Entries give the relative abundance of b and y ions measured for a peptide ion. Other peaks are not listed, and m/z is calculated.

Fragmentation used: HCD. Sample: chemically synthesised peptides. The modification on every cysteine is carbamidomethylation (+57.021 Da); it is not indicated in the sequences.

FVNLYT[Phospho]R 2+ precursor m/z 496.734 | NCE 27
175.119 (10) y1
247.144 (50) b2
356.133 (2) y2
361.187 (24) b3
373.665 (2) y5++
423.199 (2) y6++
474.271 (2) b4
519.196 (10) y3
632.280 (14) y4
746.323 (100) y5
845.392 (13) y6

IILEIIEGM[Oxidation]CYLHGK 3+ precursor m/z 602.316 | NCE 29
147.113 (10) y1
204.134 (41) y2
227.175 (100) b2
340.259 (8) b3
341.193 (39) y3
454.277 (15) y4
469.302 (30) b4
491.218 (16) y8++
555.739 (18) y9++
582.386 (5) b5
612.281 (47) y10++
617.341 (9) y5
668.823 (42) y11++
733.344 (32) y12++
777.371 (16) y6
789.886 (78) y13++
846.428 (17) y14++
924.407 (8) y7
981.428 (60) y8
1110.471 (67) y9
1223.555 (35) y10
1336.639 (10) y11

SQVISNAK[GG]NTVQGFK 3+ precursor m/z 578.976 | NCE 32
147.113 (15) y1
216.098 (100) b2
240.134 (3) y4++
294.181 (6) y2
315.166 (26) b3
351.203 (28) y3
428.250 (3) b4
479.261 (20) y4
518.283 (8) y8++
553.801 (13) y9++
578.330 (18) y5
610.823 (8) y10++
654.339 (24) y11++
679.377 (20) y6
700.362 (2) b7
710.881 (14) y12++
760.415 (14) y13++
793.420 (54) y7
1035.558 (20) y8
1106.595 (13) y9
1220.638 (6) y10
1307.670 (14) y11

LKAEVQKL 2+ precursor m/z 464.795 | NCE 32
132.102 (26) y1
242.186 (25) b2
260.197 (59) y2
313.223 (10) b3
388.255 (16) y3
399.248 (5) b7++
408.253 (52) y7++
442.266 (7) b4
487.324 (20) y4
541.334 (9) b5
616.366 (20) y5
669.393 (22) b6
687.404 (100) y6
797.488 (6) b7
815.499 (25) y7

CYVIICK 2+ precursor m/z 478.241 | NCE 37
147.113 (14) y1
307.143 (100) y2
324.101 (24) b2
420.228 (35) y3
423.170 (17) b3
533.312 (14) y4
536.254 (2) b4
632.380 (10) y5
795.443 (2) y6

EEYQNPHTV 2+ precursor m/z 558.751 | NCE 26
219.134 (7) y2
259.092 (40) b2
348.177 (8) y6++
356.193 (62) y3
422.156 (6) b3
429.709 (36) y7++
453.246 (100) y4
567.289 (75) y5
664.257 (5) b5
695.347 (40) y6
858.410 (66) y7
898.369 (2) b7
987.453 (2) y8
999.417 (2) b8

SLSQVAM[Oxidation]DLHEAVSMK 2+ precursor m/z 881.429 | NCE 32
147.113 (40) y1
201.123 (57) b2
278.153 (21) y2
365.185 (47) y3
416.214 (25) b4
464.254 (23) y4
535.291 (27) y5
624.292 (32) y11++
664.333 (25) y6
737.855 (20) y13++
781.371 (21) y14++
801.392 (34) y7
1029.503 (27) y9
1176.539 (39) y10
1247.576 (100) y11
1346.644 (32) y12

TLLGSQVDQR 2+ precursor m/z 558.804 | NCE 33
175.119 (9) y1
215.139 (100) b2
303.178 (68) y2
323.169 (2) y5++
328.223 (5) b3
366.685 (3) y6++
385.245 (2) b4
418.204 (13) y3
451.738 (12) y8++
517.273 (16) y4
645.331 (11) y5
732.363 (20) y6
789.385 (97) y7
902.469 (81) y8

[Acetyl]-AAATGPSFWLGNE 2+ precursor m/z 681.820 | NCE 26
148.060 (20) y1
185.092 (86) b2
256.129 (100) b3
262.103 (28) y2
319.125 (29) y3
357.177 (56) b4
414.198 (11) b5
432.209 (24) y4
618.288 (22) y5
931.431 (21) b9
949.441 (53) y8
1006.463 (67) y9
1044.515 (7) b10
1107.510 (42) y10
1178.548 (5) y11

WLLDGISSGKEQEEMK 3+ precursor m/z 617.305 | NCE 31
147.113 (11) y1
278.153 (16) y2
300.171 (21) b2
407.196 (2) y3
413.255 (1) b3
489.732 (2) y8++
533.248 (6) y9++
536.238 (4) y4
576.764 (18) y10++
633.306 (8) y11++
661.816 (37) y12++
664.297 (5) y5
719.330 (46) y13++
775.872 (100) y14++
793.340 (9) y6
832.414 (39) y15++
921.435 (2) y7
978.456 (9) y8
1065.488 (11) y9
1152.520 (24) y10
1437.653 (2) y13

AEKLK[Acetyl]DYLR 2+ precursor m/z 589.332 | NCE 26
175.119 (9) y1
201.087 (9) b2
288.203 (4) y2
329.182 (7) b3
425.245 (2) y6++
442.266 (18) b4
451.266 (27) y3
489.293 (100) y7++
553.814 (16) y8++
566.293 (21) y4
612.372 (9) b5
727.398 (17) b6
736.399 (49) y5
849.483 (57) y6
890.462 (2) b7
977.578 (18) y7
1003.546 (4) b8

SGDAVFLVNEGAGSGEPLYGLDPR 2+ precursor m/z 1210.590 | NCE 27
175.119 (2) y1
260.088 (3) b3
272.172 (100) y2
331.125 (9) b4
387.199 (5) y3
430.193 (11) b5
500.283 (1) y4
557.304 (15) y5
577.262 (12) b6
690.346 (18) b7
720.367 (7) y6
789.414 (12) b8
903.457 (2) b9
930.504 (22) y8
995.997 (1) y19++
1032.500 (6) b10
1059.547 (2) y9
1116.568 (7) y10
1160.558 (2) b12
1203.600 (4) y11
1260.622 (11) y12
1304.612 (1) b14
1331.659 (3) y13
1388.680 (12) y14
1490.676 (2) b16
1517.723 (4) y15
1631.766 (13) y16
1730.834 (5) y17
1843.918 (2) y18
1990.987 (2) y19